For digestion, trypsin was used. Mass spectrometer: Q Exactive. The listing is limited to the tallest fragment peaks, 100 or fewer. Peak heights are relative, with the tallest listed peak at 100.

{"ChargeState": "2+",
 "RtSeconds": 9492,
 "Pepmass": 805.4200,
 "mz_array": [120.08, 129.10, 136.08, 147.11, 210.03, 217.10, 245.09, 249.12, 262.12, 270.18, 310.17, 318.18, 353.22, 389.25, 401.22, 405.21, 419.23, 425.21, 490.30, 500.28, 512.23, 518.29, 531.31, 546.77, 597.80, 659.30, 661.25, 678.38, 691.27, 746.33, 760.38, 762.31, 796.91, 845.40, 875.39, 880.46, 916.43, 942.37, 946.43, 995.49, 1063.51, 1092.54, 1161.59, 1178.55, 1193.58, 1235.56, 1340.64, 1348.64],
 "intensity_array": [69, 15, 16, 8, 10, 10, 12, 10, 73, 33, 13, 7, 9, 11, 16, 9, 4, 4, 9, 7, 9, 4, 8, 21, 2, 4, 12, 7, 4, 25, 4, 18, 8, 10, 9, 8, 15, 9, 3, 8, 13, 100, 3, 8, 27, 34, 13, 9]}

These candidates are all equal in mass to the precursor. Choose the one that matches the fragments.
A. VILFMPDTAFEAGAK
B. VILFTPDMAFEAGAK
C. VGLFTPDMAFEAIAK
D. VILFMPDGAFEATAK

C, which is VGLFTPDMAFEAIAK.

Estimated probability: 99%
Labelled peaks:
120.08 imm. F
129.10 a(2)
147.11 y(1)
249.12 int FT
270.18 b(3)
318.18 int GLF
419.23 int GLFT
490.30 a(5)
500.28 b(5)-H2O
518.29 b(5)
531.31 y(5)
546.77 y(10)^2+
678.38 y(6)
691.27 int PDMAFE
796.91 p-NH3^2+
880.46 y(8)
995.49 y(9)
1092.54 y(10)
1193.58 y(11)